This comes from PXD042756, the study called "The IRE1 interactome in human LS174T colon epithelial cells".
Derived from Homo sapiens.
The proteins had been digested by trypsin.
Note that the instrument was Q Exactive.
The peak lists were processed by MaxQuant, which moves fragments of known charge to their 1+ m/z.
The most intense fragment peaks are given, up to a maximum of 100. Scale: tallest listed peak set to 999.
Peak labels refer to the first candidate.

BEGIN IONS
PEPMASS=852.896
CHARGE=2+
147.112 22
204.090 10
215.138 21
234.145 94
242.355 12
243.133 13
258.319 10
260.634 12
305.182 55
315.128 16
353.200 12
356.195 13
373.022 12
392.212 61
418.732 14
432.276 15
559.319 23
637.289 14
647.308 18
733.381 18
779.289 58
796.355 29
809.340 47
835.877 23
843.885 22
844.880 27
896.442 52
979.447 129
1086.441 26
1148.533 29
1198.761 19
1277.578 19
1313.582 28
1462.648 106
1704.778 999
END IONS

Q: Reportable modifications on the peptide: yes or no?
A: No, nothing to report.

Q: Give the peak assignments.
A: 147.112: y1; 215.138: a2; 234.145: y2; 243.133: b2; 305.182: y3; 315.128: int(EGQ); 392.212: y4; 733.381: y7; 796.355: y14^2; 809.340: b7; 843.885: precursor-H2O^2; 896.442: y8; 1086.441: b9; 1148.533: y10; 1277.578: y11; 1313.582: b11; 1462.648: y13; 1704.778: precursor

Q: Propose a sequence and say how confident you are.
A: LEGQEDHYNNLSASK
Estimated probability: 99%